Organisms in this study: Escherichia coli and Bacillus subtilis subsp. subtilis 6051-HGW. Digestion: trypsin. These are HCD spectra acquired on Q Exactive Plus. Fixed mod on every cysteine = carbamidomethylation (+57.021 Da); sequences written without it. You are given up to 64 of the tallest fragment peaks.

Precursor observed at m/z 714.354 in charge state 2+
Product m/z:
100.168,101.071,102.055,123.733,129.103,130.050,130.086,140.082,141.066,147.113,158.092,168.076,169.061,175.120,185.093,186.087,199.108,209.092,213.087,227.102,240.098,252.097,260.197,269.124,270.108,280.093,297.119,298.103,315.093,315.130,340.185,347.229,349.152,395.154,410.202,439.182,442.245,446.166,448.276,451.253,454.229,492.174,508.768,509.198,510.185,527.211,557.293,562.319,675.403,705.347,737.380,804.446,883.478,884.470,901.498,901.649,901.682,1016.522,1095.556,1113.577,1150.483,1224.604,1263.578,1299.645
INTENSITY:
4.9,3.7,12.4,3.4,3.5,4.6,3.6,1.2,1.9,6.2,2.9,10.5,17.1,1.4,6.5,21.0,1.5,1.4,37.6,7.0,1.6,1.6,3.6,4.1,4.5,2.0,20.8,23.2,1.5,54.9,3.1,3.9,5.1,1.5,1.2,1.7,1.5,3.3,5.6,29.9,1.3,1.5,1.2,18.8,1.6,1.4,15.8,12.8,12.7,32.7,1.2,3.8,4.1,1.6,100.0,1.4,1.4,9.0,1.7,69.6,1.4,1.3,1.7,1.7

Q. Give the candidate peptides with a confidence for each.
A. QGEPDPELNTSLK (confidence 0.99)

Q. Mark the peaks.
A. {"101.07": "a1", "102.06": "immonium E", "129.10": "y1-H2O", "130.09": "y1-NH3", "147.11": "y1", "158.09": "a2", "168.08": "b2-H2O", "169.06": "b2-NH3", "185.09": "int(PD-CO)", "186.09": "b2", "199.11": "int(EP-CO)", "209.09": "int(EP-H2O)", "213.09": "int(PD)", "227.10": "int(EP)", "260.20": "y2", "297.12": "b3-H2O", "298.10": "b3-NH3", "315.13": "b3", "340.19": "int(PEL)", "347.23": "y3", "395.15": "b4-NH3", "439.18": "int(EPDP)", "442.25": "y8-H2O++", "448.28": "y4", "451.25": "y8++", "454.23": "int(PELN)", "508.77": "y9++", "509.20": "b5-H2O", "510.19": "b5-NH3", "527.21": "b5", "557.29": "y10++", "562.32": "y5", "675.40": "y6", "705.35": "prec-H2O++", "804.45": "y7", "884.47": "y8-NH3", "901.50": "y8", "1016.52": "y9", "1113.58": "y10", "1224.60": "y11-H2O", "1263.58": "b12-H2O", "1299.65": "y12"}

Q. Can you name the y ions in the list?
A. y1, y2, y3, y4, y5, y6, y7, y8, y9, y10 and y12.

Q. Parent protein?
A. Probable transcriptional regulatory protein YeeN (yeeN, Q8X8V5, Escherichia coli), residues 36 to 48.